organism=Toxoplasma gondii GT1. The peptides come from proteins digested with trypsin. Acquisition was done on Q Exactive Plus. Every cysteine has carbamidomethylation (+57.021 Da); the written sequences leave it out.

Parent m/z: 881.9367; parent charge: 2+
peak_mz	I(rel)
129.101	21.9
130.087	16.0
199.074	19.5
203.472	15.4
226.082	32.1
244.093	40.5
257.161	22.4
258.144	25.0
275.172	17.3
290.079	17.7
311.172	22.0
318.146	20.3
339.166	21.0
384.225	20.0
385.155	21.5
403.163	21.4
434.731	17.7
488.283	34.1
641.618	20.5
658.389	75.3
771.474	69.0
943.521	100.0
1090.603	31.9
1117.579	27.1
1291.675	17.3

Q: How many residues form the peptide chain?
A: The peptide is 16 residues long.

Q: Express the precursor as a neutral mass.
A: By the relation M = (m/z − 1.00728) × 2, M is 1761.859 Da.

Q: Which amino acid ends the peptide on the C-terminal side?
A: Lysine, i.e. K.

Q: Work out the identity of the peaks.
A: y2 = 275.172, y4 = 488.283, y6 = 658.389, y7 = 771.474, y9 = 943.521, y12 = 1291.675, b2 = 244.093, y1-H2O = 129.101, y1-NH3 = 130.087, y2-H2O = 257.161, y2-NH3 = 258.144, b2-H2O = 226.082, b3-H2O = 339.166, internal GLNV = 384.225

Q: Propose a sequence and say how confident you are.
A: ENLDSNFGDLGLNVQK
Certainty: 99%
Close rivals: nothing close

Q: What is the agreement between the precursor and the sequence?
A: The computed m/z is 881.9339; the error is therefore +3.1 ppm.

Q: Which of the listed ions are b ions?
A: b2.

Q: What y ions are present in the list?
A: y2, y4, y6, y7, y9 and y12.